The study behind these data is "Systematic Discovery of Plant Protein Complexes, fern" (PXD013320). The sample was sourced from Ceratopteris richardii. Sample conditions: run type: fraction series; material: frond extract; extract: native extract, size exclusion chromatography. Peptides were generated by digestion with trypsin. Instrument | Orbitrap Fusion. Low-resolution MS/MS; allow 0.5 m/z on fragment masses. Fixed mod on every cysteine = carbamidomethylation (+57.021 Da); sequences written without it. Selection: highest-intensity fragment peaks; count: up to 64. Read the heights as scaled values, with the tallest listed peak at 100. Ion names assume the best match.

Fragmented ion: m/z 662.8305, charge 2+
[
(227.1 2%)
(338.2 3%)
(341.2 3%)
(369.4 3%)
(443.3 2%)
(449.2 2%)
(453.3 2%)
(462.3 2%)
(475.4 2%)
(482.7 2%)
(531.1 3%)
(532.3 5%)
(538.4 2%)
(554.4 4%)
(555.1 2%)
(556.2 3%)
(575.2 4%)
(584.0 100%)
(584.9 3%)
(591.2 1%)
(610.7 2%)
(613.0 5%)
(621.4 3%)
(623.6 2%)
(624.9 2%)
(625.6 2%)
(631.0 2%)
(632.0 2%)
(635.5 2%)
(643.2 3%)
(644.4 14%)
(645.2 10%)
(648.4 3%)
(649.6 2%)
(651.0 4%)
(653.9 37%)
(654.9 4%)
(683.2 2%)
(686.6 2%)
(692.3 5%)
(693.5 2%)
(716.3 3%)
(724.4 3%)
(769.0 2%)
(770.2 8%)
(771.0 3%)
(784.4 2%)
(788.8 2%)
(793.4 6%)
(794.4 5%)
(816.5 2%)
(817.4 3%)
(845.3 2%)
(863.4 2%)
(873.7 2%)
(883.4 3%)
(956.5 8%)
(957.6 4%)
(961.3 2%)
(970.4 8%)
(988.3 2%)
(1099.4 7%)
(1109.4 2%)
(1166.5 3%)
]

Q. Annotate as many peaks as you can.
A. [(341.2, "a4"), (369.4, "b4"), (462.3, "y3"), (532.3, "b5"), (584.0, "y9 2+"), (653.9, "precursor-H2O 2+"), (692.3, "y5"), (693.5, "y5 isotope"), (716.3, "b7-H2O"), (793.4, "y6"), (956.5, "y7"), (957.6, "y7 isotope"), (1166.5, "y9")]

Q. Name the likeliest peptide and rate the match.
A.
  GTPIYTTEWTR - 99%

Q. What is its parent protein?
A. Protein LOW PSII ACCUMULATION 1, chloroplastic (KP509_32G001900, A0A8T2QRW6), residues 361 to 371.